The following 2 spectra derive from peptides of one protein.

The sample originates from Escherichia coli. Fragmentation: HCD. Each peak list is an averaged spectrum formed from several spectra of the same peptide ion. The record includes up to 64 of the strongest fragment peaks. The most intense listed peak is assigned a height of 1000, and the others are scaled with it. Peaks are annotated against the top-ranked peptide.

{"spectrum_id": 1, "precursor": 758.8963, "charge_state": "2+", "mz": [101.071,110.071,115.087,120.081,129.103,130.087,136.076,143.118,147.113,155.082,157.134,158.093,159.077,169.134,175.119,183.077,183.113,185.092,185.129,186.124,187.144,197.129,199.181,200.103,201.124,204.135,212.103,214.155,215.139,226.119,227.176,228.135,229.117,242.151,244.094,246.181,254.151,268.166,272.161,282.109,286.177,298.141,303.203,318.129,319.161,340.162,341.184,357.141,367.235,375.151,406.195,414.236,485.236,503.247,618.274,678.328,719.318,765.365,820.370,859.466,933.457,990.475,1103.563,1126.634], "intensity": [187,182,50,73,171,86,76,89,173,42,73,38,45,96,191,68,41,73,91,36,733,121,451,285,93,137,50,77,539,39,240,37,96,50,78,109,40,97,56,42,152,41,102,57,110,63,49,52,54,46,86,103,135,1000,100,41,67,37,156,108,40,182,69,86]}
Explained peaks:
101.071 → imm. Q
129.103 → y1-H2O
130.087 → y1-NH3
147.113 → y1
157.134 → internal LA-CO
185.092 → internal PS
185.129 → internal LA
186.124 → y2-H2O
187.144 → a2
197.129 → b2-H2O
200.103 → internal AQ
204.135 → y2
214.155 → internal QI-CO
215.139 → b2
242.151 → internal QI
254.151 → internal GIT-H2O
268.166 → b3-H2O
272.161 → internal GIT
286.177 → b3
318.129 → internal TTD
319.161 → y3
357.141 → internal PSDG
406.195 → y4
414.236 → b4
485.236 → y5-H2O
503.247 → y5
618.274 → y6
719.318 → y7
820.370 → y8
933.457 → y9
990.475 → y10
1103.563 → y11
Best match: TLAQIGITTDPSDGK (near certain, 99%)

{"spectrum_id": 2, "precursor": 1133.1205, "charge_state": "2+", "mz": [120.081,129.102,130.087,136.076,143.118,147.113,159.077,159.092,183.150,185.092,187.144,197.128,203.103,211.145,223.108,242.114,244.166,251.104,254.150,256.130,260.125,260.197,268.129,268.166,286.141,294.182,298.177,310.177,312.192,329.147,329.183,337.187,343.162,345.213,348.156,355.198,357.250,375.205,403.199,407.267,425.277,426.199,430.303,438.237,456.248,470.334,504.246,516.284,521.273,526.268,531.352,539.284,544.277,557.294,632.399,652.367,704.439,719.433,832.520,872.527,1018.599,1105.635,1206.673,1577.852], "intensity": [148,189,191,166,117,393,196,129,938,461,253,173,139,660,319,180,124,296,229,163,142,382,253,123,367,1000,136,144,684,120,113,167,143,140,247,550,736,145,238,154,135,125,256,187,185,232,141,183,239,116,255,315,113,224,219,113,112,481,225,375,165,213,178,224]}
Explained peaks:
129.102 → y1-H2O
130.087 → y1-NH3
147.113 → y1
159.077 → b2
159.092 → imm. W
242.114 → internal TTG-H2O
244.166 → a3
254.150 → b3-H2O
260.125 → internal TTG
260.197 → y2
329.183 → internal NLT
355.198 → b4-H2O
430.303 → y4
456.248 → b5-H2O
531.352 → y5
557.294 → b6-H2O
632.399 → y6
719.433 → y7
832.520 → y8
1018.599 → y9
1105.635 → y10
1206.673 → y11
1577.852 → y15
Best match: TGITTTIGSNLTSWLSTTGIIK (near certain, 98%)

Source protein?
Flagellar hook-associated protein 2 (fliD, P24216).

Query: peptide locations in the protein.
TLAQIGITTDPSDGK (340-354), TGITTTIGSNLTSWLSTTGIIK (384-405).

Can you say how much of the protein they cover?
Of 468 residues, they cover 37 (8%).